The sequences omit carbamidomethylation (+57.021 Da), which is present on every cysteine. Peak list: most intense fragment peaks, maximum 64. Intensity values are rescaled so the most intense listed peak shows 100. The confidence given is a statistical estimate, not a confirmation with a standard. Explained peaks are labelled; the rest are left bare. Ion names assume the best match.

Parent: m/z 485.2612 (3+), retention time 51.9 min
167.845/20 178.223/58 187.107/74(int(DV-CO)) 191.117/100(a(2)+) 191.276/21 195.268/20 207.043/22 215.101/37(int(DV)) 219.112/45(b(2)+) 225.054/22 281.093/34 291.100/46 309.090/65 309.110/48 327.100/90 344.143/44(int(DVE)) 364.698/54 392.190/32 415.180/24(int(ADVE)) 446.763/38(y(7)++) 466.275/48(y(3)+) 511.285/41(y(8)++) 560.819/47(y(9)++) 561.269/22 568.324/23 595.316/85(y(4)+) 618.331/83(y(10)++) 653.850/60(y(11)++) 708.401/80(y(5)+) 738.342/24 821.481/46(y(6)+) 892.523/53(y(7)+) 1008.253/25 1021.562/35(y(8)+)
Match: FADVEALLEKYR, 99%
Bonds covered: 9 of 11
From protein: UPF0409 lipoprotein (MSMEI_5270, I7FS93)
Position in protein: 339-350
Precursor neutral mass: 1452.762 Da
Residues the ladder does not order: K10-R12

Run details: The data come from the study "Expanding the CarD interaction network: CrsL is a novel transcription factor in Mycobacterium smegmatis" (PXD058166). The sample is from Mycolicibacterium smegmatis. Sample details: material: cells; genotype: CarD-FLAG; treatment: anhydrotetracycline induction; dose: 1 ng/mL anhydrotetracycline; time: stationary phase (24 h); medium: Middlebrook 7H9 with 0.2% glycerol and 0.05% Tween 80; extract: anti-FLAG immunoprecipitation eluate. Protease for the digest: trypsin. Instrument used: Orbitrap Fusion Lumos. Fragmentation used: HCD.